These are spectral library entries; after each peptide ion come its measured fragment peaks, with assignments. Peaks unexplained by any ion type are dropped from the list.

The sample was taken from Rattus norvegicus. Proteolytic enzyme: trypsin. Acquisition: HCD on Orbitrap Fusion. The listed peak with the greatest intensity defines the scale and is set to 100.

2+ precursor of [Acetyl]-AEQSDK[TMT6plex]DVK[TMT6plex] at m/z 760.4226
230.17 100 whole tag
240.10 9 internal-EQ-H2O
243.10 6 b2
258.11 4 internal-EQ
371.16 3 b3
376.28 41 y1
458.19 2 b4
473.29 18 internal-DK[TMT6plex]
474.32 41 y4(2+)
475.34 69 y2
531.83 5 y5(2+)
572.36 3 y3-H2O
575.35 8 y6(2+)
588.32 5 internal-DK[TMT6plex]D
590.37 20 y3
630.87 4 y7-NH3(2+)
639.38 7 y7(2+)
675.35 9 internal-SDK[TMT6plex]D
703.90 4 y8(2+)
751.42 4 parent-H2O(2+)
902.48 7 a6
930.47 10 b6
947.63 3 y4
1027.49 5 b7-H2O
1028.47 3 b7-NH3
1045.50 60 b7
1062.66 3 y5
1116.57 6 a8
1144.57 8 b8
1149.69 6 y6
Match confidence: confident, 99%

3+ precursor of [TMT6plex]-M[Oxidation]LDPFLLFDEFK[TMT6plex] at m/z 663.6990
120.08 83 F immonium
217.08 4 internal-DE-CO
217.13 17 internal-PF-CO
230.17 40 whole tag
233.16 11 internal-FL-CO
235.11 9 internal-FD-CO
245.08 4 internal-DE
245.13 7 internal-PF
261.16 6 internal-FL
262.17 3 y2(2+)
263.10 13 internal-FD
376.19 4 internal-LFD
376.28 79 y1
377.21 18 b1
392.15 4 internal-FDE
426.29 9 b2-CH4SO
490.29 12 b2
523.34 65 y2
541.32 84 b3-CH4SO
605.32 100 b3
634.38 13 y3-H2O
638.37 7 b4-CH4SO
652.39 41 y3
702.37 32 b4
767.41 48 y4
785.44 42 b5-CH4SO
821.44 20 a5
849.44 87 b5
898.52 24 b6-CH4SO
914.48 26 y5
934.53 13 a6
962.52 29 b6
1011.61 6 b7-CH4SO
1027.57 7 y6
1075.60 7 b7
Match confidence: confident, 99%